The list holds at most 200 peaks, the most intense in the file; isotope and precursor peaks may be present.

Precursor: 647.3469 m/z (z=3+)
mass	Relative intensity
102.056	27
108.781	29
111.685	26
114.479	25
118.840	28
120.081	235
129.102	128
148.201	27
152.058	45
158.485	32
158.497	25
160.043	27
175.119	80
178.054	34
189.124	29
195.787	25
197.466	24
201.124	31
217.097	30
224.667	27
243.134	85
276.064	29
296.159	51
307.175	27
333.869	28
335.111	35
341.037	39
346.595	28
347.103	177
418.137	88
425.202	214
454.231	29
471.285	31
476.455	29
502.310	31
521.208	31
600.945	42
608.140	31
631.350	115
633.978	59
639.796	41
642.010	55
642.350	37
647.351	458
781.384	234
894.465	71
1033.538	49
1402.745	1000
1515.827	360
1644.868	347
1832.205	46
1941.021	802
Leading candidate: (-17.03)-QALELPRELFEEQAKR
Estimated probability: 90%
Lower-ranked matches: nothing close
Elemental formula: C86H138N24O27 | Backbone bonds with an ion: 7 of 15 | Observed mass: 1939.019 Da
Identified fragments:
y11	1402.745
y12	1515.827
y13	1644.868
immonium F	120.081
b4	425.202
y5	631.350
internal LE	243.134
y1	175.119
b3	296.159
y4	502.310
y7(2+)	454.231
y5-H2O(2+)	307.175
immonium E	102.056

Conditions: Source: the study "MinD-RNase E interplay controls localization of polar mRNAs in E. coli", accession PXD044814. Sampled organism(s): Escherichia coli. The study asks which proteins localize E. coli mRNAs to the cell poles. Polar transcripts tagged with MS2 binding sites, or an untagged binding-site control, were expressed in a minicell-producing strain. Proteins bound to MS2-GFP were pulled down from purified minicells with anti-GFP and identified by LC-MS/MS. Minicells purified and lysed; anti-GFP pull-down of MS2-GFP-bound mRNA-protein complexes; on-bead trypsin digestion, C18 stage tips; nano-UPLC (Easy-nLC1000) 240-min gradient on Q Exactive Plus, HCD; MaxQuant/Perseus analysis. The sample: strain: chi1488 (minicell-producing); material: minicells (cell poles); extract: anti-GFP pull-down of MS2-GFP-bound RNA, on-bead tryptic digest. The proteins were cleaved with trypsin. MS/MS acquired on Q Exactive Plus. Processing: isotope clusters collapsed and converted to charge 1; other peaks left as measured.